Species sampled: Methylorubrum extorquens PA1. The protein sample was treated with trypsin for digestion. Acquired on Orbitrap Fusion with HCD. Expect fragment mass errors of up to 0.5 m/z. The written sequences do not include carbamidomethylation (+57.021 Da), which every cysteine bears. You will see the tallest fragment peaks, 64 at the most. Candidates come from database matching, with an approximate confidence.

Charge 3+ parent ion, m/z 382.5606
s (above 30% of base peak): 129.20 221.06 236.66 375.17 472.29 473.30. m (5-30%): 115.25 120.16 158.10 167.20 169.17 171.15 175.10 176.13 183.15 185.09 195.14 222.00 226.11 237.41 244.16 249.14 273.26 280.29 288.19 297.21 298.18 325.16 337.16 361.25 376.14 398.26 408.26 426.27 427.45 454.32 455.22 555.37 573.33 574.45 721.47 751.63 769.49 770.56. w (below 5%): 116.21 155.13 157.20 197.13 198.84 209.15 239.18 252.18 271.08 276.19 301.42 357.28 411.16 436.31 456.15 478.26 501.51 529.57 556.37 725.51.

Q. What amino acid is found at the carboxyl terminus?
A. Arginine, i.e. R.

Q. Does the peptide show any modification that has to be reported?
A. No modifications to list.

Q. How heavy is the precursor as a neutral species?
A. 1144.660 Da, which is the difference m/z − 1.00728 multiplied by 3.

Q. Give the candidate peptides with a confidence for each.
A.
1. TFKPVTPSLR, near certain, 99%

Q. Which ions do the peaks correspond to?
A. 175.10 -> y1, 288.19 -> y2, 375.17 -> y3, 472.29 -> y4, 236.66 -> y4++, 769.49 -> y7, 249.14 -> b2, 158.10 -> y1-NH3, 357.28 -> y3-H2O, 454.32 -> y4-H2O, 221.06 -> a2, 573.33 -> y5 or b5, 120.16 -> F immonium, 376.14 -> y3 13C, 473.30 -> y4 13C

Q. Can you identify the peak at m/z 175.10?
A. The annotation at m/z 175.10 is y1, which stands for the last residue (R), charge 1+.

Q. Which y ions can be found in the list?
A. y1, y2, y3, y4 and y7.

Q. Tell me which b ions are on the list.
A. b2.